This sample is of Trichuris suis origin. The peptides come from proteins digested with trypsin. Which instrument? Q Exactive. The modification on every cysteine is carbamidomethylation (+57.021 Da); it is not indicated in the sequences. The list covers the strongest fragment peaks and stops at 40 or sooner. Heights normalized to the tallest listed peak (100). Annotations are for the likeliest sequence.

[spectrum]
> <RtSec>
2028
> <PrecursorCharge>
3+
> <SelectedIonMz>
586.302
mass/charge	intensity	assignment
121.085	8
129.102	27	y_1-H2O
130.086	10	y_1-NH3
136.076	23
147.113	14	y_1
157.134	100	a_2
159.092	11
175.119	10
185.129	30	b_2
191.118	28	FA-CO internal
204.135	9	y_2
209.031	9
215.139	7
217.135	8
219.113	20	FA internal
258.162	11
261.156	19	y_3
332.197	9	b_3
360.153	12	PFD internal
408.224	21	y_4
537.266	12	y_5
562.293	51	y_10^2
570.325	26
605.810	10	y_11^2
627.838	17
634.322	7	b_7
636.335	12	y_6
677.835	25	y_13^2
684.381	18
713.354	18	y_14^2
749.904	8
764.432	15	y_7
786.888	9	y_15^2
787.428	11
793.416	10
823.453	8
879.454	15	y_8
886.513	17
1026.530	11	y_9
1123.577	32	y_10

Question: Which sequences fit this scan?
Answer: {"AIFASGSPFDKVEFGGK": "99%"}

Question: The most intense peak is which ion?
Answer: Peak at m/z 157.134, assigned a_2: the first 2 residues (AI), charge 1+, minus CO.

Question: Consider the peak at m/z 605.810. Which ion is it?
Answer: m/z 605.810, ion y_11^2, the last 11 residues (SPFDKVEFGGK), charge 2+.